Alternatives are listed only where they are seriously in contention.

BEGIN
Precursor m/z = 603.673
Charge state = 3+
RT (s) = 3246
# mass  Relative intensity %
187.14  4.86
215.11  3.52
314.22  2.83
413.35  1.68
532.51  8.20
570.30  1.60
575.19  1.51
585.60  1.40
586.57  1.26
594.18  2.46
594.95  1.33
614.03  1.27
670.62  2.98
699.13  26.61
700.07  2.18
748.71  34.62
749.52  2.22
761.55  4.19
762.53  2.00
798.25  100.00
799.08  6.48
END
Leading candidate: TIVVGLDMAHEVLQKR (prob. 90%)
Theoretical neutral mass: 1807.9978 Da
Intensity explained: 86%
Cleavages seen: 4 of 15
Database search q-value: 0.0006
Fragment assignments:
| m/z | ion |
|---|---|
| 187.14 | a2 |
| 215.11 | b2 |
| 314.22 | b3 |
| 532.51 | y14+++ |
| 670.62 | y11++ |
| 699.13 | y12++ |
| 748.71 | y13++ |
| 798.25 | y14++ |

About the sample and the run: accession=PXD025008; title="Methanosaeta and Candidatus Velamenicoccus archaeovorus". The sample: run type: fraction series; organism: Methanosaeta and Candidatus Velamenicoccus archaeovorus (enrichment culture); material: cells; medium: methanogenic medium with limonene as carbon source; fraction: gel slice 10. Peptides were produced with trypsin as the protease. Instrument = LTQ Orbitrap Velos; fragmentation = CID. The fragment scans are low resolution (about ±0.5 m/z).